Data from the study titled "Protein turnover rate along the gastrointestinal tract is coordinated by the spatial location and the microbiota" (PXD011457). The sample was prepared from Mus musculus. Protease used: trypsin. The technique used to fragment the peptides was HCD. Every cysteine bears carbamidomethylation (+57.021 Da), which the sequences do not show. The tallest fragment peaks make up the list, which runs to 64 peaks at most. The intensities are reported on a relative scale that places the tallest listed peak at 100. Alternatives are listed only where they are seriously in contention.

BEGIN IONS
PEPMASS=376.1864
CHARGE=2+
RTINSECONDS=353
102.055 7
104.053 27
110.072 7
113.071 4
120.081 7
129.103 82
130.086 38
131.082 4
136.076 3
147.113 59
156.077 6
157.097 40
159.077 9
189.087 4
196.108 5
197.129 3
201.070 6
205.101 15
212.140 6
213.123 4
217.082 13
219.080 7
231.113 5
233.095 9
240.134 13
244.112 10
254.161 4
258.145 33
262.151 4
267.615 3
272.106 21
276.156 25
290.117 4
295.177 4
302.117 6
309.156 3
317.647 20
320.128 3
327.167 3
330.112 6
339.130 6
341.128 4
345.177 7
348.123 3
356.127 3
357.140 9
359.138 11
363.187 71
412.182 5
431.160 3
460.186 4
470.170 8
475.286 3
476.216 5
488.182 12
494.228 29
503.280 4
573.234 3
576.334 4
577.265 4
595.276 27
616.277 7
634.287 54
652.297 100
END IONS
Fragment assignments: 147.113 [y1 +K]; 276.156 [y2 +E]; 363.187 [y3 +S]; 494.228 [y4 +M]; 595.276 [y5 +T]; 652.297 [y6 +G]; 157.097 [b2 +VG]; 258.145 [b3 +T]; 476.216 [b5 +MS]; 130.086 [y1-NH3]; 345.177 [y3-H2O]; 577.265 [y5-H2O]; 634.287 [y6-H2O]; 317.647 [y6-H2O++]; 240.134 [b3-H2O]; 129.103 [a2]; 131.082 [internal GT-CO]; 159.077 [internal GT]; 189.087 [internal SE-CO]; 201.070 [internal MS-H2O]; 205.101 [internal TM-CO]; 217.082 [internal SE]; 219.080 [internal MS]; 233.095 [internal TM]; 272.106 [internal GTM-H2O]; 290.117 [internal GTM]; 302.117 [internal TMS-H2O]; 320.128 [internal TMS]; 330.112 [internal MSE-H2O]; 348.123 [internal MSE]; 102.055 [immonium E]; 104.053 [immonium M]
Ranking: {"VGTMSEK": "99%"}
Mods: none
Error: +0.1 ppm
Matched intensity: 82%
Cleavages seen: 6 of 6
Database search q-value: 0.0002
From protein: Four and a half LIM domains protein 1 (Fhl1, A2AEX6)
Measured neutral mass: 750.358 Da
Residues the ladder does not order: none